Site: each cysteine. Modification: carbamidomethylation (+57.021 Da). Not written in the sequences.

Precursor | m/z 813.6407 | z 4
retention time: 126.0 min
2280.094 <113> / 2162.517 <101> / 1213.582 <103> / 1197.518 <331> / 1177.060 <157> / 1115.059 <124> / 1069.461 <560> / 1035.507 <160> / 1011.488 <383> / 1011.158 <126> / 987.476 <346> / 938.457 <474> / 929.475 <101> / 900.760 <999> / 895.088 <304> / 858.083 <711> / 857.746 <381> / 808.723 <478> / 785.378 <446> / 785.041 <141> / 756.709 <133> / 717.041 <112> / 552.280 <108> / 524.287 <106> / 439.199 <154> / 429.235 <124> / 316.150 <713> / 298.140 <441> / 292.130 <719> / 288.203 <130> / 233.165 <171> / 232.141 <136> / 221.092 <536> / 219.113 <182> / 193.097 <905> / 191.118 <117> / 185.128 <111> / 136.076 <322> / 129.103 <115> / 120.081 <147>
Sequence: GYAFIEFASFEDAKEALNSCNKREIEGR [fairly high, 90%]
Mods: only the fixed ones
Elemental formula: C142H215N39O47S
Calculated mass: 3250.5353 Da
Explained intensity: 65%
Species: Homo sapiens
Observed mass: 3250.534 Da
Matched peaks: y2 +GR = 232.141; y20++ = 1177.060; y20+++ = 785.041; y21+++ +A = 808.723; y22+++ +F = 857.746; y23+++ +E = 900.760; y24+++ +I = 938.457; y25+++ +F = 987.476; y26+++ +A = 1011.158; b2 +GY = 221.092; b3 +A = 292.130; b4 +F = 439.199; b5 +I = 552.280; y16-NH3++ = 929.475; a2 = 193.097; a5 = 524.287; int. AL = 185.128; int. AF-CO = 191.118; int. AF = 219.113; immonium F = 120.081; immonium Y = 136.076; y22+++ isotope = 858.083; y26+++ isotope = 1011.488

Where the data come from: The sample comes from Homo sapiens. Sample conditions: strain: K562; material: cytoplasmic fraction; extract: total protein; method: nanoLC-MS/MS Q Exactive Plus, data-dependent; fraction: unfractionated. For digestion, trypsin was used. Fragmentation was carried out by HCD.